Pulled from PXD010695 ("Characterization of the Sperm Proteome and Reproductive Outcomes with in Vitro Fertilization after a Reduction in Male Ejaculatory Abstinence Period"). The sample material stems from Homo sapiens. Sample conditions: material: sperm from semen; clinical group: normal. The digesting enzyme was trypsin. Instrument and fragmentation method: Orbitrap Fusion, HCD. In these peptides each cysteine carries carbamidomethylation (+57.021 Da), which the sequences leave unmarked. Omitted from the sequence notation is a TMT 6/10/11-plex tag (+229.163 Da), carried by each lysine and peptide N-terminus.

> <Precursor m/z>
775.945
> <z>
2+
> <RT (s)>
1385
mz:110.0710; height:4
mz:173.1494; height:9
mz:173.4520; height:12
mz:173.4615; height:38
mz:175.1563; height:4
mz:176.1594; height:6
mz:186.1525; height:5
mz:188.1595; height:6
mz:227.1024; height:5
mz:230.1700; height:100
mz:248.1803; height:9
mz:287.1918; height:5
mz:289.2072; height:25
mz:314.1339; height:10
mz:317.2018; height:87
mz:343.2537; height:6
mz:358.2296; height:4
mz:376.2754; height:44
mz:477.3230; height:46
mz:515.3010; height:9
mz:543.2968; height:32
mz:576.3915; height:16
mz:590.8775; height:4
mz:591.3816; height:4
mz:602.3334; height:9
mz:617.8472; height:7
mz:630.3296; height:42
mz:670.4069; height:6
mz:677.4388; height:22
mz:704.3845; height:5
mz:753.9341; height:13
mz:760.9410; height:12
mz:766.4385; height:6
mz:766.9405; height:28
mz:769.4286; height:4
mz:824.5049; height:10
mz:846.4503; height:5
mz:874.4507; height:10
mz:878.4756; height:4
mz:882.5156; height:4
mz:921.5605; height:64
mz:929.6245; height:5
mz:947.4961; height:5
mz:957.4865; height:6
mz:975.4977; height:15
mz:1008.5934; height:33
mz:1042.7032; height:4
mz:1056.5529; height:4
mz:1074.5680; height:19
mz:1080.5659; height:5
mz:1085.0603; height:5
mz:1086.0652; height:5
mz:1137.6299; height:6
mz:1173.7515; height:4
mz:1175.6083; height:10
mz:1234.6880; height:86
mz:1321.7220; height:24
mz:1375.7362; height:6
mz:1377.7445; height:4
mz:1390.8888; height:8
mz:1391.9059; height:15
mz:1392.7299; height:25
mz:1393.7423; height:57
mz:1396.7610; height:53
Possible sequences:
- SPESPFTVTK 99%
Chemical formula: C65[13C]8H117N13[15N]2O21 | Calculated monoisotopic mass: 1549.8758 Da | Matched intensity: 65% | Taxon: Homo sapiens | Neutral mass: 1549.875 Da | Residues whose order the peaks leave open: none
Ions assigned: PE internal at 227.1024 | intact tag at 230.1700 | a1 at 289.2072 | PES internal at 314.1339 | b1 at 317.2018 | y1 at 376.2754 | y2 at 477.3230 | a3 at 515.3010 | b3 at 543.2968 | y3 at 576.3915 | a4 at 602.3334 | y9(2+) at 617.8472 | b4 at 630.3296 | y4 at 677.4388 | precursor-H2O(2+) at 766.9405 | y5 at 824.5049 | a6 at 846.4503 | b6 at 874.4507 | y6 at 921.5605 | b7-H2O at 957.4865 | b7 at 975.4977 | y7 at 1008.5934 | b8-H2O at 1056.5529 | b8 at 1074.5680 | y8 at 1137.6299 | b9 at 1175.6083 | y9 at 1234.6880